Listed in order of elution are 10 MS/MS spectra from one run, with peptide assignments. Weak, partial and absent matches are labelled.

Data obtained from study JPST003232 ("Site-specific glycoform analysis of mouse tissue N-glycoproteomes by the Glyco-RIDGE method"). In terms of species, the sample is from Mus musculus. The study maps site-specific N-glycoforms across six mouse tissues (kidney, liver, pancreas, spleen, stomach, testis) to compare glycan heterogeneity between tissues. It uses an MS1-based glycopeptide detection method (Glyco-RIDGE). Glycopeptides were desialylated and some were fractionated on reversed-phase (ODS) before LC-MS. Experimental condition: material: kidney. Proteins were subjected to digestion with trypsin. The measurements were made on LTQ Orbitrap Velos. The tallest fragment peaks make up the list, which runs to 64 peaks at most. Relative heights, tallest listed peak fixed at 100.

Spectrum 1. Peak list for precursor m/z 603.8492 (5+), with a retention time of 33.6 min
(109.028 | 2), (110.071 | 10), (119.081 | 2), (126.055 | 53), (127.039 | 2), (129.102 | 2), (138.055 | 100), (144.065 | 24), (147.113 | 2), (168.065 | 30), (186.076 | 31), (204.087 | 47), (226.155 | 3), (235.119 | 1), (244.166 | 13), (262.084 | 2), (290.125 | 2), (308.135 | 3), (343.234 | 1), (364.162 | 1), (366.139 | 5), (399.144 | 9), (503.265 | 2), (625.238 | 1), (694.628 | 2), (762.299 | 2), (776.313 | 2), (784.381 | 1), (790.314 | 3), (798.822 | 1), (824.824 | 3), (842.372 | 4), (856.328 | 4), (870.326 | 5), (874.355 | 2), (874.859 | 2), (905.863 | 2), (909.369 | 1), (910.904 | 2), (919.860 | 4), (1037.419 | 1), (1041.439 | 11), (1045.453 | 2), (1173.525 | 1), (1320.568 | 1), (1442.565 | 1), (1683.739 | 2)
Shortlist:
#1 TC[Carbamidomethyl]HPEHFQC[Carbamidomethyl]TSGHC[Carbamidomethyl]VPK and O-linked sugar of composition HexNAc3Hex2 (+933.344 Da), position not fixed by the fragments (0.90)
Assigned peaks: 110.071: imm H; 129.102: y1-H2O; 138.055: ox HexNAc fragment; 144.065: ox HexNAc fragment; 147.113: y1; 168.065: ox HexNAc-2H2O; 186.076: ox HexNAc-H2O; 204.087: ox HexNAc; 226.155: y2-H2O; 235.119: int HP; 244.166: y2; 262.084: b2; 343.234: y3; 364.162: int HPE; 366.139: ox HexHexNAc; 399.144: b3; 503.265: y4; 625.238: b5; 694.628: Y0+++; 762.299: b6; 784.381: y7; 790.314: b13++; 842.372: y14++; 870.326: b14++; 909.369: b7; 910.904: y15++; 919.860: b15++; 1037.419: b8; 1041.439: Y0++; 1045.453: y9; 1173.525: y10; 1320.568: y11; 1442.565: b12; 1683.739: y14

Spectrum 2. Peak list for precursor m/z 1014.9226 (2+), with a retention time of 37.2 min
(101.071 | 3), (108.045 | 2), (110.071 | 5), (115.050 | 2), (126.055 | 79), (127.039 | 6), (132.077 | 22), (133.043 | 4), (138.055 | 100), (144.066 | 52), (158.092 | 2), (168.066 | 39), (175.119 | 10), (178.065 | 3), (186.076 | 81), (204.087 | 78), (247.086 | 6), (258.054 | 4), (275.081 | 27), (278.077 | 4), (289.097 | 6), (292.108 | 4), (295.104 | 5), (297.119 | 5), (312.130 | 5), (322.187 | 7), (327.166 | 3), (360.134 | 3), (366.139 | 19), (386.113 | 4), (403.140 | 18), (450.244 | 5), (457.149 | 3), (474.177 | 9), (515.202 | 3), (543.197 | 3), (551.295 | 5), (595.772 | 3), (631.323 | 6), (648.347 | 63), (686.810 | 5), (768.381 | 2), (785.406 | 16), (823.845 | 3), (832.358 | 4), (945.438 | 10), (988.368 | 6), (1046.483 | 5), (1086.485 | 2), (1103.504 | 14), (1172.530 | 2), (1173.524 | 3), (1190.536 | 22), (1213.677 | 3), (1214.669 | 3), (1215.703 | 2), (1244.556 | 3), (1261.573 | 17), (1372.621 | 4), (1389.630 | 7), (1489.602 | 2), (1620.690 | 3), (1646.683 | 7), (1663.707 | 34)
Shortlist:
#1 NC[Carbamidomethyl]QASGTC[Carbamidomethyl]HPTQFR plus O-linked sugar of composition HexNAc1Hex1 (+365.132 Da), site not determined (0.90)
Assigned peaks: 101.071: imm Q; 110.071: imm H; 133.043: imm C(cam); 138.055: ox HexNAc fragment; 144.066: ox HexNAc fragment; 158.092: y1-NH3; 168.066: ox HexNAc-2H2O; 175.119: y1; 186.076: ox HexNAc-H2O; 204.087: ox HexNAc; 247.086: a2; 258.054: b2-NH3; 275.081: b2; 289.097: int C[Carbamidomethyl]Q; 322.187: y2; 327.166: int PTQ; 360.134: int C[Carbamidomethyl]QA; 366.139: ox HexHexNAc; 386.113: b3-NH3; 403.140: b3; 450.244: y3; 457.149: b4-NH3; 474.177: b4; 543.197: b5-H2O; 551.295: y4; 595.772: y10++; 631.323: y5-NH3; 648.347: y5; 686.810: y12-NH3++; 768.381: y6-NH3; 785.406: y6; 832.358: Y0++; 945.438: y7; 1046.483: y8; 1086.485: y9-NH3; 1103.504: y9; 1172.530: y10-H2O; 1190.536: y10; 1244.556: y11-NH3; 1261.573: y11; 1389.630: y12; 1489.602: b13; 1663.707: Y0

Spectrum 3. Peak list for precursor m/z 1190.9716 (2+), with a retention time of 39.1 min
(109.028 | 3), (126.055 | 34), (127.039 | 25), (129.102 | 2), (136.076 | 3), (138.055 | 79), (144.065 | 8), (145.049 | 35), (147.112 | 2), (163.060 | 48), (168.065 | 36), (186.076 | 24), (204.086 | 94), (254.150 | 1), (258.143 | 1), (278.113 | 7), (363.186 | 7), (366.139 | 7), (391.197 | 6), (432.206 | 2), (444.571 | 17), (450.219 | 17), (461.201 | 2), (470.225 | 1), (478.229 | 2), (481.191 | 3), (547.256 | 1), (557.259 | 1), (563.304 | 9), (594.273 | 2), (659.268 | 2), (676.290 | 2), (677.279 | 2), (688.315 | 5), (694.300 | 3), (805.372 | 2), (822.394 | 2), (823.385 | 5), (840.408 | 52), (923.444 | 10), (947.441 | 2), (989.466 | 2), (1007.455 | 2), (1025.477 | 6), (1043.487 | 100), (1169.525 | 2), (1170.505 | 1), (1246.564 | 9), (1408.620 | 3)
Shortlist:
#1 YN[Glycan:HexNAc2Hex7]ISSEK (0.90)
Assigned peaks: 129.102: y1-H2O; 136.076: imm Y; 138.055: ox HexNAc fragment; 144.065: ox HexNAc fragment; 147.112: y1; 168.065: ox HexNAc-2H2O; 186.076: ox HexNAc-H2O; 204.086: ox HexNAc; 258.143: y2-H2O; 278.113: b2; 363.186: y3; 366.139: ox HexHexNAc; 391.197: b3; 432.206: y4-H2O; 450.219: y4; 461.201: b4-NH3; 478.229: b4; 563.304: y5; 676.290: b6-H2O; 677.279: b6-NH3; 694.300: b6; 840.408: Y0; 1043.487: Y1; 1246.564: Y2; 1408.620: Y3

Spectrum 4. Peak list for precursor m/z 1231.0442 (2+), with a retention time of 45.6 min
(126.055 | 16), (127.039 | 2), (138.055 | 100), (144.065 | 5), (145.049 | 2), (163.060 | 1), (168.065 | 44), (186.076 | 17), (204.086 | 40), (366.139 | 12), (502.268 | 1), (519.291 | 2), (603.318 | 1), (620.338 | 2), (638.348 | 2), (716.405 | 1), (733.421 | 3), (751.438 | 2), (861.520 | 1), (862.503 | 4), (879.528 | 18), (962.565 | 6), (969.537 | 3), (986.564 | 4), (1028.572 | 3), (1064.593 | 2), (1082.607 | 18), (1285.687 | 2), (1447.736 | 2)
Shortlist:
#1 KLN[Glycan:HexNAc3Hex6]YTLK (0.90)
Assigned peaks: 138.055: ox HexNAc fragment; 144.065: ox HexNAc fragment; 168.065: ox HexNAc-2H2O; 186.076: ox HexNAc-H2O; 204.086: ox HexNAc; 366.139: ox HexHexNAc; 502.268: b4-NH3; 519.291: b4; 603.318: b5-NH3; 620.338: b5; 638.348: y5; 733.421: b6; 751.438: y6; 879.528: Y0; 1082.607: Y1; 1285.687: Y2; 1447.736: Y3

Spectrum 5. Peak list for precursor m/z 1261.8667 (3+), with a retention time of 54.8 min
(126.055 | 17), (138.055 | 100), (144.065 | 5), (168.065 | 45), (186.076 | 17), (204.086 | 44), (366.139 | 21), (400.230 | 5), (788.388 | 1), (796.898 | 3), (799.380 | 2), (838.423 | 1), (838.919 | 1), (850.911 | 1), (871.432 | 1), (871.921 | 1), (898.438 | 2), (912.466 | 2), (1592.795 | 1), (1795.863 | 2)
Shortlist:
#1 N[Glycan:HexNAc6Hex6]STQHIIHFDQPR (0.90)
Assigned peaks: 138.055: ox HexNAc fragment; 144.065: ox HexNAc fragment; 168.065: ox HexNAc-2H2O; 186.076: ox HexNAc-H2O; 204.086: ox HexNAc; 366.139: ox HexHexNAc; 400.230: y3; 796.898: Y0++; 799.380: y6; 898.438: Y1++; 912.466: y7; 1592.795: Y0; 1795.863: Y1

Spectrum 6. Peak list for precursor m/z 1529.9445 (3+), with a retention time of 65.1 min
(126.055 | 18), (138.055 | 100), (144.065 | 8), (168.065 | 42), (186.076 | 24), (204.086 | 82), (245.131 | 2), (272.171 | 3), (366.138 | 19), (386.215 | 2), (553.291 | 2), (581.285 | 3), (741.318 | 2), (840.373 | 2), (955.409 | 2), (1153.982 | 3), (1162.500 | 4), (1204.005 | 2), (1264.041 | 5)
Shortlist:
#1 MLAQHC[Carbamidomethyl]VDANNTFC[Carbamidomethyl]FENPR plus an N-glycan near 2264 Da; its composition is open (0.90)
Assigned peaks: 138.055: ox HexNAc fragment; 144.065: ox HexNAc fragment; 168.065: ox HexNAc-2H2O; 186.076: ox HexNAc-H2O; 204.086: ox HexNAc; 245.131: b2; 272.171: y2; 366.138: ox HexHexNAc; 386.215: y3; 553.291: a5; 581.285: b5; 741.318: b6; 955.409: b8; 1162.500: Y0++; 1264.041: Y1++

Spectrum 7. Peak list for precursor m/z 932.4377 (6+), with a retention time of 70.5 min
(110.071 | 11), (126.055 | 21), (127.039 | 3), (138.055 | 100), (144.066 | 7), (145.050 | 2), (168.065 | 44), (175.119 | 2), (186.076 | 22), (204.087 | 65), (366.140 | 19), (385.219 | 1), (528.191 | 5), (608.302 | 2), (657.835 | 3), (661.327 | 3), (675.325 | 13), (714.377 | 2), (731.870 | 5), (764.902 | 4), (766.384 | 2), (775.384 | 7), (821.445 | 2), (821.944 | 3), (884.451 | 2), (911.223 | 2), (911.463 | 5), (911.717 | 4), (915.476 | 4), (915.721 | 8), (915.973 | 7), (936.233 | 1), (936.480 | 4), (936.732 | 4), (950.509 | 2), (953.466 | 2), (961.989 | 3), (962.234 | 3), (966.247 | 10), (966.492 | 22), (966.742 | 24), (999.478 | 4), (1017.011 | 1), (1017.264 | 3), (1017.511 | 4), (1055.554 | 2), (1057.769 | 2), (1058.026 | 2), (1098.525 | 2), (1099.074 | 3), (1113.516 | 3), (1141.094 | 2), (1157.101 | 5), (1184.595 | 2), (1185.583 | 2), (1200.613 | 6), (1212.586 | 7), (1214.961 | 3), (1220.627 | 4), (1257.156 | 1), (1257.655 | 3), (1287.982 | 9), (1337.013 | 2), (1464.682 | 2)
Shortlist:
#1 IRDQELEDNVHISPNGSIITIVGTRPSNHGAYR plus an N-glycan near 1931 Da; its composition is open (0.90)
Assigned peaks: 110.071: imm H; 138.055: ox HexNAc fragment; 144.066: ox HexNAc fragment; 168.065: ox HexNAc-2H2O; 175.119: y1; 186.076: ox HexNAc-H2O; 204.087: ox HexNAc; 366.140: ox HexHexNAc; 385.219: b3; 528.191: ox Hex2HexNAc; 608.302: y11++; 657.835: y12++; 675.325: b11++; 714.377: y13++; 731.870: b12++; 764.902: y14++; 766.384: b13-H2O++; 775.384: b13++; 821.445: y15++; 821.944: y15++ 13C; 884.451: b7; 915.476: Y0++++; 915.721: Y0++++ 13C; 915.973: Y0++++ 13C2; 966.247: Y1++++; 966.492: Y1++++ 13C; 966.742: Y1++++ 13C2; 999.478: b8; 1017.011: Y2++++; 1017.264: Y2++++ 13C; 1017.511: Y2++++ 13C2; 1055.554: y20++; 1099.074: y21++; 1113.516: b9; 1184.595: a10; 1212.586: b10; 1287.982: Y1+++

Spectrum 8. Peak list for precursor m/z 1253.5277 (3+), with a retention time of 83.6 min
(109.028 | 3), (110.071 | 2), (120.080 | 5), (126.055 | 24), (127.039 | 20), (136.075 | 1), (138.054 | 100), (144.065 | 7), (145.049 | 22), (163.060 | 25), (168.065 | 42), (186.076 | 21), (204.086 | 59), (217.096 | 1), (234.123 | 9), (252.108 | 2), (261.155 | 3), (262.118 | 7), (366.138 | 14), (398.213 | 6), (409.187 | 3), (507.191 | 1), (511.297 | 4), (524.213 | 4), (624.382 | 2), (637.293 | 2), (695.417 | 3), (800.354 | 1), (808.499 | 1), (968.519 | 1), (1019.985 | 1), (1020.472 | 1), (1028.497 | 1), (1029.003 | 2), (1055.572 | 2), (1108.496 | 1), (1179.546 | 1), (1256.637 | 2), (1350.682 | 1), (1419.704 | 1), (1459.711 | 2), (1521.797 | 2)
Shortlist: none found

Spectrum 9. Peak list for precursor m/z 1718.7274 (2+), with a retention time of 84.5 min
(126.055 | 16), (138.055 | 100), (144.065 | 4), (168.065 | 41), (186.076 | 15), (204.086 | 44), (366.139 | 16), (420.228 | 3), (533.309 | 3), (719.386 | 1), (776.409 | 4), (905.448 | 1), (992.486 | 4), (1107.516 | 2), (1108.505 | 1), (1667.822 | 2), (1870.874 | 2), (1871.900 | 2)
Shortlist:
#1 FSLVNDSEGWLC[Carbamidomethyl]IK with an N-glycan of about 1769 Da, composition not settled (0.90)
Assigned peaks: 138.055: ox HexNAc fragment; 144.065: ox HexNAc fragment; 168.065: ox HexNAc-2H2O; 186.076: ox HexNAc-H2O; 204.086: ox HexNAc; 366.139: ox HexHexNAc; 420.228: y3; 533.309: y4; 719.386: y5; 776.409: y6; 905.448: y7; 992.486: y8; 1107.516: y9; 1667.822: Y0; 1870.874: Y1

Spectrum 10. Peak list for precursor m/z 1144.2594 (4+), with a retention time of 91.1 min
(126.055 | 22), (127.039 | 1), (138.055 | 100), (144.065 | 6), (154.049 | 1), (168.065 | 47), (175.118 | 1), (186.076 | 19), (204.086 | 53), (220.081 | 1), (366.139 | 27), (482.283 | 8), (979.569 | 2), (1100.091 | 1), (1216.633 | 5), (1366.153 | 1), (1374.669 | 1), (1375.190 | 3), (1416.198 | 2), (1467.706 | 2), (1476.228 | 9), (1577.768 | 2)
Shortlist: unidentified